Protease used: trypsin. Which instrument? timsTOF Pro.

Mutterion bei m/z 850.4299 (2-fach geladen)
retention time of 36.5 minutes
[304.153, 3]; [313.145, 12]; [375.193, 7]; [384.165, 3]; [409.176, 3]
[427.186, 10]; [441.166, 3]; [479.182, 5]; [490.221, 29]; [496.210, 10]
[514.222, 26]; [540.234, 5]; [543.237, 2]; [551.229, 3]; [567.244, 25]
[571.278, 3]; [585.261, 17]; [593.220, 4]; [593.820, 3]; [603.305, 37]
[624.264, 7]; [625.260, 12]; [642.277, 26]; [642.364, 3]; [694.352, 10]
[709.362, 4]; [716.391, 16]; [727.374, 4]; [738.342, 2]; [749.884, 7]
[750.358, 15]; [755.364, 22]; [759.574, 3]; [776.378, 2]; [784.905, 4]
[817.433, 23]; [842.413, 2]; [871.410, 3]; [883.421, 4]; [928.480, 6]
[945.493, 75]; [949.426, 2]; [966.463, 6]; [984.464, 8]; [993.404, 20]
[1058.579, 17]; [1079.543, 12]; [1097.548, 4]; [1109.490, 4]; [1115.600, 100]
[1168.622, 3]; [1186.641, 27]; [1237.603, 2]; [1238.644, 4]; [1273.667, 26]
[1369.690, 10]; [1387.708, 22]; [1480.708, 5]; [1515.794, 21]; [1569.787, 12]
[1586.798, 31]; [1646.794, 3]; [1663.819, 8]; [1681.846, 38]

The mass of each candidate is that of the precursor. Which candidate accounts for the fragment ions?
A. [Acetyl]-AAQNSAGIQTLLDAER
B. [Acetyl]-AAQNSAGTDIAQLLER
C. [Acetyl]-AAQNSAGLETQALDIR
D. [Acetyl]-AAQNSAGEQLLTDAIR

[Acetyl]-AAQNSAGIQTLLDAER (A). Totals of matched b and y ions: 23 for A, 14 for B, 16 for C and 14 for D.

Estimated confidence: 0.99
Labelled peaks: 313.15 b3 | 375.19 y3 | 409.18 b4-H2O | 427.19 b4 | 490.22 y4 | 496.21 b5-H2O | 514.22 b5 | 567.24 b6-H2O | 585.26 b6 | 593.82 y11++ | 603.31 y5 | 624.26 b7-H2O | 625.26 b7-NH3 | 642.28 b7 | 694.35 y13++ | 716.39 y6 | 738.34 b8-NH3 | 749.88 y14-NH3++ | 755.36 b8 | 784.91 y15-H2O++ | 817.43 y7 | 883.42 b9 | 928.48 y8-NH3 | 945.49 y8 | 966.46 b10-H2O | 984.46 b10 | 1058.58 y9 | 1079.54 b11-H2O | 1097.55 b11 | 1115.60 y10 | 1168.62 y11-H2O | 1186.64 y11 | 1273.67 y12 | 1369.69 y13-H2O | 1387.71 y13 | 1569.79 y15-NH3 | 1586.80 y15